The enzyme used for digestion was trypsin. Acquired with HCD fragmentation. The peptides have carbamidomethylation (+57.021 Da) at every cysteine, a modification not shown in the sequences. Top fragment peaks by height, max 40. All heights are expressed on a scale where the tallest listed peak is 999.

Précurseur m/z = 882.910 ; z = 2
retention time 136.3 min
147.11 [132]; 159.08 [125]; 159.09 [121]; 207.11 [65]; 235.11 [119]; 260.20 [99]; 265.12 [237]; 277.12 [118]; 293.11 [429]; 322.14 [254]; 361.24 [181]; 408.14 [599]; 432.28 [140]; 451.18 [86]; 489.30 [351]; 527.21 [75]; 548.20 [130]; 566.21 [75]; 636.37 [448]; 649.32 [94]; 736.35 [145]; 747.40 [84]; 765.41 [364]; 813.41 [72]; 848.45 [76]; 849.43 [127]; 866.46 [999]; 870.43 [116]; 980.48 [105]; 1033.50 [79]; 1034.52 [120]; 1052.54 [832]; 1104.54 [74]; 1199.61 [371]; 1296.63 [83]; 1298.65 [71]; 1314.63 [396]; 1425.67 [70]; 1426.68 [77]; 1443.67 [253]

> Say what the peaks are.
{"866.46": "y8", "1052.54": "y9", "408.14": "int(YED)", "636.37": "y6", "293.11": "int(YE)", "1314.63": "y11", "1199.61": "y10", "765.41": "y7", "489.30": "y5", "322.14": "b3", "1443.67": "y12", "265.12": "int(YE-CO)", "361.24": "y3", "432.28": "y4", "147.11": "y1", "548.20": "b5-H2O", "849.43": "y8-NH3", "159.08": "b2", "159.09": "W immonium", "1034.52": "y9-H2O", "235.11": "int(AY)", "277.12": "int(EF)", "260.20": "y2", "451.18": "b4", "747.40": "y7-H2O", "1296.63": "y11-H2O", "1426.68": "y12-H2O 13C", "848.45": "y8-H2O", "566.21": "b5", "1425.67": "y12-H2O", "207.11": "int(AY-CO)"}

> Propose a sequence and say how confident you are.
SAYEDFWTEFGATLK
How sure: near certain, 99%

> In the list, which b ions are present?
b2, b3, b4 and b5.